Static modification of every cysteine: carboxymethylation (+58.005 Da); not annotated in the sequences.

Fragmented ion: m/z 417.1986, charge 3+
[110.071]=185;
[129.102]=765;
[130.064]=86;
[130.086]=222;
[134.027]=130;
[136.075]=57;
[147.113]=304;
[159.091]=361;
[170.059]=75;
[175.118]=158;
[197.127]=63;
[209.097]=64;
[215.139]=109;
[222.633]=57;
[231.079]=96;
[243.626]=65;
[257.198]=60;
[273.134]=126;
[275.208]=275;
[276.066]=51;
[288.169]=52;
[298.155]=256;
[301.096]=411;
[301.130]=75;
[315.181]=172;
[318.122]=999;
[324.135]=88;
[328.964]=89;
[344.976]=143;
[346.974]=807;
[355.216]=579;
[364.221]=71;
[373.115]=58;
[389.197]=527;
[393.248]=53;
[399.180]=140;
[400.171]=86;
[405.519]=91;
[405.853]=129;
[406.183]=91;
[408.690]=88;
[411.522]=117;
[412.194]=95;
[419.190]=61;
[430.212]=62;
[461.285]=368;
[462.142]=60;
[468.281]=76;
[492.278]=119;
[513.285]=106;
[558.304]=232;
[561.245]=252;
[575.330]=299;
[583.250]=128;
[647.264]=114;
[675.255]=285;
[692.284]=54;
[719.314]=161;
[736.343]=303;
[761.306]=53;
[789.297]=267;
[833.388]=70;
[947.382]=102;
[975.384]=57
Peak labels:
m/z 129.102: y1-H2O
m/z 130.086: y1-NH3
m/z 134.027: a1
m/z 147.113: y1
m/z 159.091: imm. W
m/z 197.127: VP internal
m/z 209.097: b3^2+
m/z 222.633: y3-NH3^2+
m/z 257.198: y2-H2O
m/z 273.134: NW-CO internal
m/z 275.208: y2
m/z 276.066: CN internal
m/z 288.169: y4^2+
m/z 301.096: b2-NH3
m/z 301.130: NW internal
m/z 315.181: WK internal
m/z 318.122: b2
m/z 373.115: PCN internal
m/z 389.197: a3
m/z 399.180: b3-H2O
m/z 400.171: b3-NH3
m/z 408.690: y6-NH3^2+
m/z 411.522: prec-NH3^3+
m/z 461.285: y3
m/z 462.142: CNW internal
m/z 558.304: y4-NH3
m/z 575.330: y4
m/z 647.264: a5
m/z 675.255: b5
m/z 719.314: y5-NH3
m/z 736.343: y5
m/z 761.306: a6
m/z 789.297: b6
m/z 833.388: y6
m/z 947.382: a7
m/z 975.384: b7
Best hit: CRVPCNWKK 0.99
PTMs: only the fixed ones; Formula: C53H84N16O15S2; Intensity explained: 64%; Cleavages seen: 7 of 8; Taxon: Homo sapiens; Observed mass: 1248.574 Da

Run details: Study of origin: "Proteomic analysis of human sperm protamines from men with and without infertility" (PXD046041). Sample origin: Homo sapiens. Sample conditions: material: sperm; extract: acid-extracted protamines, gel bands of protamine 1 and 2. Digest: trypsin. What were the spectra measured on? Orbitrap Fusion Lumos.